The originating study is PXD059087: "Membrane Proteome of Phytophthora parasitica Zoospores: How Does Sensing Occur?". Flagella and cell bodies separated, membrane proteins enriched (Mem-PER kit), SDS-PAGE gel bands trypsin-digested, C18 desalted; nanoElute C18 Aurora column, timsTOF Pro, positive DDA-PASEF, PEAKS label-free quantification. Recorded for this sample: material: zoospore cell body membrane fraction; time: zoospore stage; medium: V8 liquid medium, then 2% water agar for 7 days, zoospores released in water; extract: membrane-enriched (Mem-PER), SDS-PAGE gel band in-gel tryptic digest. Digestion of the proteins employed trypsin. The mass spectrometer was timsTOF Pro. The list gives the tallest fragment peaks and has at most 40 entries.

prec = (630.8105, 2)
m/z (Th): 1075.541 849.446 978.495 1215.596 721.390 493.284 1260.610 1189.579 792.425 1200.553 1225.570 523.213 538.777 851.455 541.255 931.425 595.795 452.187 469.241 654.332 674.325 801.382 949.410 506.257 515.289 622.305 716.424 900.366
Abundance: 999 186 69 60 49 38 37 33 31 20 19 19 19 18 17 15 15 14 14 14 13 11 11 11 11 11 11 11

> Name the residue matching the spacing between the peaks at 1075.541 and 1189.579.
It works out to 114.038, which fits asparagine (N) (residue mass 114.043).

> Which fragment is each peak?
493.284 y4+, 721.390 y6+, 792.425 y7+, 849.446 y8+, 978.495 y9+, 1075.541 y10+, 1189.579 y11+, 523.213 b6-NH3+, 622.305 prec-NH3++

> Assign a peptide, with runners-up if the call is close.
  ANPQ(deam)GALDFAQK (prob. 99%)

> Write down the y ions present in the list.
y4, y6, y7, y8, y9, y10 and y11.

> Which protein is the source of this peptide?
Clathrin heavy chain (L915_08423, W2GVQ7), residues 529 to 540; the same sequence is also encoded elsewhere (other genes: 1).